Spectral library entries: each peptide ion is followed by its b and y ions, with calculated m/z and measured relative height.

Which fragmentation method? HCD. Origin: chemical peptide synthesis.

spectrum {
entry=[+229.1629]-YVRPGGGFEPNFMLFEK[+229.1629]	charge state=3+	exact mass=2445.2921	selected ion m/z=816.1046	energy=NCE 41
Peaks
1) '324.705','22' <b3^2>
2) '376.276','1000' <y1>
3) '393.234','256' <b1>
4) '458.764','56' <b7^2>
5) '492.302','144' <b2>
6) '505.318','678' <y2>
7) '532.298','78' <b8^2>
8) '596.819','511' <b9^2>
9) '645.346','267' <b10^2>
10) '648.403','133' <b3>
11) '652.387','867' <y3>
12) '702.367','978' <b11^2>
13) '765.471','500' <y4>
14) '775.901','378' <b12^2>
15) '841.422','200' <b13^2>
16) '896.511','278' <y5>
17) '897.964','44' <b14^2>
18) '916.520','44' <b7>
19) '1043.580','78' <y6>
20) '1063.589','67' <b8>
21) '1157.623','44' <y7>
22) '1192.631','289' <b9>
23) '1254.675','67' <y8>
24) '1289.684','56' <b10>
25) '1403.727','144' <b11>
}

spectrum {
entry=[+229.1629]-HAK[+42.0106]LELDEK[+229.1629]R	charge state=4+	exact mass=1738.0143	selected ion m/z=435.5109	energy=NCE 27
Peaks
1) '175.119','50' <y1>
2) '184.118','70' <b1^2>
3) '219.637','20' <b2^2>
4) '266.692','270' <y2^2>
5) '304.690','470' <b3^2>
6) '331.213','380' <y3^2>
7) '361.232','120' <b4^2>
8) '367.229','300' <b1>
9) '377.891','20' <y7^3>
10) '388.727','60' <y4^2>
11) '425.753','210' <b5^2>
12) '434.592','60' <y8^3>
13) '438.266','100' <b2>
14) '445.269','270' <y5^2>
15) '458.271','100' <y9^3>
16) '482.295','20' <b6^2>
17) '509.790','540' <y6^2>
18) '522.308','10' <b9^3>
19) '539.808','110' <b7^2>
20) '566.332','1000' <y7^2>
21) '604.330','20' <b8^2>
22) '608.372','140' <b3>
23) '651.385','150' <y8^2>
24) '686.904','60' <y9^2>
25) '721.456','30' <b4>
26) '850.498','20' <b5>
}

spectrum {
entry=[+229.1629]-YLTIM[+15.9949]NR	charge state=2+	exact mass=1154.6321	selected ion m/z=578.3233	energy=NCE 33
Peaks
1) '175.119','840' <y1>
2) '289.162','240' <y2>
3) '393.234','730' <b1>
4) '436.197','100' <y3>
5) '506.318','620' <b2>
6) '607.365','1000' <b3>
7) '650.329','160' <y5>
8) '720.449','770' <b4>
9) '763.413','230' <y6>
10) '867.485','190' <b5>
11) '981.528','90' <b6>
}